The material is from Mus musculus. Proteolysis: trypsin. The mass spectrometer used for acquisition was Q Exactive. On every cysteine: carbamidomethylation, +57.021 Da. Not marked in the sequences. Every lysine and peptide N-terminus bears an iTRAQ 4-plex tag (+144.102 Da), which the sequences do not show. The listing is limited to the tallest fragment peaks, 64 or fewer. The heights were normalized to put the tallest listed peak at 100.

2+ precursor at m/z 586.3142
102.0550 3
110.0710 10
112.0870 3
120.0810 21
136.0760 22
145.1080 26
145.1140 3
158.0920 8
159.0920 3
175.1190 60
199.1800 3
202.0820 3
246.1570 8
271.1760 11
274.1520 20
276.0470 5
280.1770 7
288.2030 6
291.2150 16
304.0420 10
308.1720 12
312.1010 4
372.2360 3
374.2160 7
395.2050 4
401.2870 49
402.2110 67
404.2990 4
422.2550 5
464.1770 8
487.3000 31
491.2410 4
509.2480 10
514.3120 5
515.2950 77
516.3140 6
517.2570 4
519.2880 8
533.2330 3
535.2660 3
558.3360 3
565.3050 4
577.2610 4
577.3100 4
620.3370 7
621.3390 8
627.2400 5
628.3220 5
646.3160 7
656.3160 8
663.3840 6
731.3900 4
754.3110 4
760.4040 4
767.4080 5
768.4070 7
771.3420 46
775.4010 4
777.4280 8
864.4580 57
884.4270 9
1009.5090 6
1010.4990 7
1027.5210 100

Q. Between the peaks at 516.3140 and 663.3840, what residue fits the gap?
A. The gap amounts to 147.0700; the matching residue is phenylalanine (F) at residue mass 147.0684.

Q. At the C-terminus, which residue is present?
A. That is arginine (R).

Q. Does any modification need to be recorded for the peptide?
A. No reportable modification.

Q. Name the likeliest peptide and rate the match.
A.
1) YSNFDILR (99%)

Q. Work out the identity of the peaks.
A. 175.1190 y1+; 288.2030 y2+; 401.2870 y3+; 516.3140 y4+; 663.3840 y5+; 777.4280 y6+; 864.4580 y7+; 308.1720 b1+; 395.2050 b2+; 509.2480 b3+; 656.3160 b4+; 771.3420 b5+; 884.4270 b6+; 158.0920 y1-NH3+; 271.1760 y2-NH3+; 760.4040 y6-NH3+; 491.2410 b3-H2O+; 754.3110 b5-NH3+; 280.1770 a1+; 628.3220 a4+; 577.3100 prec-H2O++; 202.0820 internal SN; 464.1770 internal SNFD; 112.0870 imm. R-NH3; 120.0810 imm. F; 136.0760 imm. Y; 145.1080 intact tag